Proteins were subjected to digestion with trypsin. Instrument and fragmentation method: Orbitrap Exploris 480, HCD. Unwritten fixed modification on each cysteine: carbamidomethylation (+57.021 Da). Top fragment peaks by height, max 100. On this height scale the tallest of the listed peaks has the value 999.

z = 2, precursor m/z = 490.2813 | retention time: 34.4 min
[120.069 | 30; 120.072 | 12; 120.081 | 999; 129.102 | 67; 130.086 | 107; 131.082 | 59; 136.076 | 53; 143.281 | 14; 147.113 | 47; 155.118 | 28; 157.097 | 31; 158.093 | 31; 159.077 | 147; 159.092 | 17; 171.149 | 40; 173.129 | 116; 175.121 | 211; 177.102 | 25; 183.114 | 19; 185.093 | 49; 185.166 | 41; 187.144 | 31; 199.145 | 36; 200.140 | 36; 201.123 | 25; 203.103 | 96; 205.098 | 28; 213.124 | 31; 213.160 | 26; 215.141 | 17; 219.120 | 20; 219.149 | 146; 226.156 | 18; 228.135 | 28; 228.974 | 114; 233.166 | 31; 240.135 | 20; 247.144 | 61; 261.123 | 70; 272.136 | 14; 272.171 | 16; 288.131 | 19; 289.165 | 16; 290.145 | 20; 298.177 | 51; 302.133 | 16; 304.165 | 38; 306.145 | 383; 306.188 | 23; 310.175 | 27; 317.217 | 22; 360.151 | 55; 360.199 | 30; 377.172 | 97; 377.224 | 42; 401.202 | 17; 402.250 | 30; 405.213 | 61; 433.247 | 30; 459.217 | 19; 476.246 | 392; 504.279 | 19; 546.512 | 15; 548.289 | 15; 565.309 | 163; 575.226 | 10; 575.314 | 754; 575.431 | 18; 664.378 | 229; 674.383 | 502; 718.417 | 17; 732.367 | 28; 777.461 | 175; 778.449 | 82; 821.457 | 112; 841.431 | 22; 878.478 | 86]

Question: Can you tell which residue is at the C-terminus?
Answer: Arginine (R)

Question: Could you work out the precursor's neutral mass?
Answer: Applying (m/z − 1.00728) × 2 yields 978.548 Da.

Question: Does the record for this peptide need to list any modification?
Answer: No, none.

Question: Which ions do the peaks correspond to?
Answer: imm Y = 136.08, y1-NH3 = 158.09, y1 = 175.12, b2-H2O = 185.09, b2 = 203.10, y2-NH3 = 272.14, y2 = 289.17, b3-H2O = 298.18, y3 = 402.25, y4-NH3 = 548.29, y4 = 565.31, y5 = 664.38, y6 = 777.46

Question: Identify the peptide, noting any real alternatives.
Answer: TTIVYLNR
Est. probability: 0.99
Likely co-fragmented peptide: TGFVVVSDR (2+), giving b2 = 159.08, y2 = 290.15, b3 = 306.15, b4 = 405.21, y4 = 476.25, b5 = 504.28, y5 = 575.31, y6 = 674.38, y7 = 821.46, y8 = 878.48